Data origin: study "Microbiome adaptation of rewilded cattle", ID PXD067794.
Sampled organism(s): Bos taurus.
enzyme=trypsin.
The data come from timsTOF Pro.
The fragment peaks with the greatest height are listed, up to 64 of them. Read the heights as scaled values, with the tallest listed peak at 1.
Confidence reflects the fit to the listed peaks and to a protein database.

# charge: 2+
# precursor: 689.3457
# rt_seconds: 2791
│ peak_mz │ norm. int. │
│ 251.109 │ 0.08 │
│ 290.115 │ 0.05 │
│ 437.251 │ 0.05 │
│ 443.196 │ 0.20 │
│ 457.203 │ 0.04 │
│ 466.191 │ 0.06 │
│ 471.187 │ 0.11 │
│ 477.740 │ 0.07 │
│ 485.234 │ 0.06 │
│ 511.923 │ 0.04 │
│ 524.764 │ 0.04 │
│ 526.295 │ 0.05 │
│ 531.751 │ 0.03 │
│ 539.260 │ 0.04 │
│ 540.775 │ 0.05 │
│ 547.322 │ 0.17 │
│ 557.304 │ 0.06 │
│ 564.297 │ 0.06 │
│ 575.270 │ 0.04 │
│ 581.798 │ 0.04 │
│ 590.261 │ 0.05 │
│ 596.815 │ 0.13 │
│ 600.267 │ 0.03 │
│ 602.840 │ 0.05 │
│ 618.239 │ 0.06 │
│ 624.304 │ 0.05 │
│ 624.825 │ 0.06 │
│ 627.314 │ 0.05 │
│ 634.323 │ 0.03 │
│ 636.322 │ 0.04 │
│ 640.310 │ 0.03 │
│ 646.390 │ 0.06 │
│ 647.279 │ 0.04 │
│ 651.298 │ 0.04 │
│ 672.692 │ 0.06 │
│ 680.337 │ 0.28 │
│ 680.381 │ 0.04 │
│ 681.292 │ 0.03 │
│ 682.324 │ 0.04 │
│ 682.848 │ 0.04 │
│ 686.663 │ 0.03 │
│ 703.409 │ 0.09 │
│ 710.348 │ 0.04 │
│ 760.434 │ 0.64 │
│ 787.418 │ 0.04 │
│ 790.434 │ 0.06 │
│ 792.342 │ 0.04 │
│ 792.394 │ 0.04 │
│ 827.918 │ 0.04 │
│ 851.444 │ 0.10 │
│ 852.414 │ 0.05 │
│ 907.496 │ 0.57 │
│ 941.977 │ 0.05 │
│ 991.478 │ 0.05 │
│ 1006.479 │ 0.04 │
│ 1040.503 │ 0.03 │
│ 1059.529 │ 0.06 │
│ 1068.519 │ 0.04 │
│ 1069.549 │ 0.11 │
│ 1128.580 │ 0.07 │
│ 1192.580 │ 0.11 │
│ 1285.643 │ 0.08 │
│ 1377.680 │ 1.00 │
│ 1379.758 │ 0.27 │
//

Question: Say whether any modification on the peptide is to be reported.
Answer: Nope.

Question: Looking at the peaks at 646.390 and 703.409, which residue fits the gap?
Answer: The spacing comes out at 57.019. That corresponds to glycine (G), residue mass 57.021.

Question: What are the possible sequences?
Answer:
#1 YSGYFGGVTALSR, 99%

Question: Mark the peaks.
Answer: 547.322 y5, 646.390 y6, 703.409 y7, 760.434 y8, 907.496 y9, 564.297 y11++, 471.187 b4, 290.115 b3-H2O, 443.196 a4, 680.337 precursor-H2O++, 1377.680 precursor

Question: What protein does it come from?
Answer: Beta-1,4-galactosyltransferase (B4GALT4, F6RH18), residues 228 to 240.

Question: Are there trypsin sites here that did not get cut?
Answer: Count: 0.